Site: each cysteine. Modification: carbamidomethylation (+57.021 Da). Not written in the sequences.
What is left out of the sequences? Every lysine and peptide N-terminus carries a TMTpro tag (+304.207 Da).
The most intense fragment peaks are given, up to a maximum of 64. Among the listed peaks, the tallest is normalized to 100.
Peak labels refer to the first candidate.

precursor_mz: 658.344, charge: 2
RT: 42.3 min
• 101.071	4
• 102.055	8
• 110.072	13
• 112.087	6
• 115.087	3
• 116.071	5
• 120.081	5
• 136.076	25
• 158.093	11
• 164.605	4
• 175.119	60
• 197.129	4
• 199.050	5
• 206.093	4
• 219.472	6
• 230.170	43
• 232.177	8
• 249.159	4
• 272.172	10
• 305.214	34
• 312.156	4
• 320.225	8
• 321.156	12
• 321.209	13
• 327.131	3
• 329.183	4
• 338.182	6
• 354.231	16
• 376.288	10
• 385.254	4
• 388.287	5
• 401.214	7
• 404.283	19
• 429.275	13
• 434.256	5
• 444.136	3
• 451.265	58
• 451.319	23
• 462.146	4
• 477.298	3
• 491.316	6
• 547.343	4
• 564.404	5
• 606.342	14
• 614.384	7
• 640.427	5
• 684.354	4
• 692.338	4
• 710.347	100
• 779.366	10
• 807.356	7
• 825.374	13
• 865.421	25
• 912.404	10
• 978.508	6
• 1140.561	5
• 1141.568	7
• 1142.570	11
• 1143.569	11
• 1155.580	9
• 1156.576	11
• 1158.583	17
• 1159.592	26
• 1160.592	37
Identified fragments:
- 175.12: y1
- 338.18: y2
- 451.27: y3
- 710.35: y6
- 825.37: y7
- 912.40: y8
- 404.28: b1
- 491.32: b2
- 606.34: b3
- 865.42: b6
- 978.51: b7
- 1141.57: b8
- 158.09: y1-NH3
- 321.16: y2-NH3
- 692.34: y6-H2O
- 807.36: y7-H2O
- 376.29: a1
- 112.09: imm(R-NH3)
- 136.08: imm(Y)
- 305.21: cleaved tag
Putative peptide: VSN[Deamidated]GSDLYR, probability 0.99
Molecular formula: C50[13C]7H91N13[15N]2O20; Intensity explained: 52%; Backbone bonds with an ion: 6 of 8; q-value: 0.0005; Measured neutral mass: 1314.673 Da; Residues whose order the peaks leave open: G4-D6

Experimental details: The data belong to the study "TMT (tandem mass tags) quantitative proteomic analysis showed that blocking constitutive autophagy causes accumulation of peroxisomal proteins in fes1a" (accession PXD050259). Biological source: Arabidopsis thaliana. Recorded for this sample: material: seedlings; medium: MS solid medium. Digestion of the proteins employed trypsin. Data were collected with HCD fragmentation on Q Exactive HF.